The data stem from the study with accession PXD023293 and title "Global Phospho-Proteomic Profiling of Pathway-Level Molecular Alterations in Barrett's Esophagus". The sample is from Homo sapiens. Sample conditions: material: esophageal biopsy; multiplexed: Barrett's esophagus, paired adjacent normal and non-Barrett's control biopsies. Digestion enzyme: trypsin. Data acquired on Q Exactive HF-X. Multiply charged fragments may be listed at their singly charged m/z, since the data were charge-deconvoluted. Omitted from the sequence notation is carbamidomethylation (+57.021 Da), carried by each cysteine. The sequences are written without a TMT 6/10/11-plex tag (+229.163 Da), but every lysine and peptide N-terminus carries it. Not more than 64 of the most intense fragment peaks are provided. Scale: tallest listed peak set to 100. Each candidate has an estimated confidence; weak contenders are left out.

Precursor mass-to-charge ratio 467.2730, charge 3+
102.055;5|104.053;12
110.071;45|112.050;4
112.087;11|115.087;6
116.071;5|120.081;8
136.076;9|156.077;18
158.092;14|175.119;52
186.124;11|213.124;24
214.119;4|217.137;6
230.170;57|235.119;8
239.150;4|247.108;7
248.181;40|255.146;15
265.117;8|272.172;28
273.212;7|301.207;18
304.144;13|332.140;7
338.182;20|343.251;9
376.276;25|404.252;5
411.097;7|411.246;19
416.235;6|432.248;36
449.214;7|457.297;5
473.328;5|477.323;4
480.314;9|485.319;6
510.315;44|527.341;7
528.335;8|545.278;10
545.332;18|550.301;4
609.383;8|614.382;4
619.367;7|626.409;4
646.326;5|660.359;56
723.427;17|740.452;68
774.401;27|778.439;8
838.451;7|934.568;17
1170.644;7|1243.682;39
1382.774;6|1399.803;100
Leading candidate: AMLN[+0.9840]NVVRPR
Assignment confidence: 99%
Other contenders: none
Mods: deamidation on N4
Molecular formula: C57[13C]4H107N18[15N]O16S
Precursor error: +0.2 ppm
Backbone bonds with an ion: 8 of 9
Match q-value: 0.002
Protein: Protein HTATIP2 (HTATIP2, Q9BUP3)
Position in protein: 209-218
Taxon: Homo sapiens
Precursor neutral mass: 1398.797 Da
Stretches of unproven order: V7-R8
Fragment annotation:
102.055;5 = ?|104.053;12 = immonium M
110.071;45 = ?|112.050;4 = ?
112.087;11 = immonium R-NH3|115.087;6 = ?
116.071;5 = ?|120.081;8 = ?
136.076;9 = ?|156.077;18 = ?
158.092;14 = y1-NH3|175.119;52 = y1
186.124;11 = internal NV-CO|213.124;24 = ?
214.119;4 = internal NV|217.137;6 = ?
230.170;57 = intact tag|235.119;8 = ?
239.150;4 = ?|247.108;7 = ?
248.181;40 = ?|255.146;15 = y2-NH3
265.117;8 = ?|272.172;28 = y2
273.212;7 = a1|301.207;18 = b1
304.144;13 = ?|332.140;7 = ?
338.182;20 = ?|343.251;9 = ?
376.276;25 = ?|404.252;5 = a2
411.097;7 = ?|411.246;19 = y3-NH3
416.235;6 = ?|432.248;36 = b2
449.214;7 = ?|457.297;5 = ?
473.328;5 = ?|477.323;4 = ?
480.314;9 = ?|485.319;6 = ?
510.315;44 = y4-NH3|527.341;7 = y4
528.335;8 = ?|545.278;10 = ?
545.332;18 = b3|550.301;4 = y9++
609.383;8 = y5-NH3|614.382;4 = ?
619.367;7 = ?|626.409;4 = y5
646.326;5 = ?|660.359;56 = b4
723.427;17 = y6-NH3|740.452;68 = y6
774.401;27 = b5|778.439;8 = ?
838.451;7 = y7-NH3|934.568;17 = ?
1170.644;7 = ?|1243.682;39 = ?
1382.774;6 = ?|1399.803;100 = precursor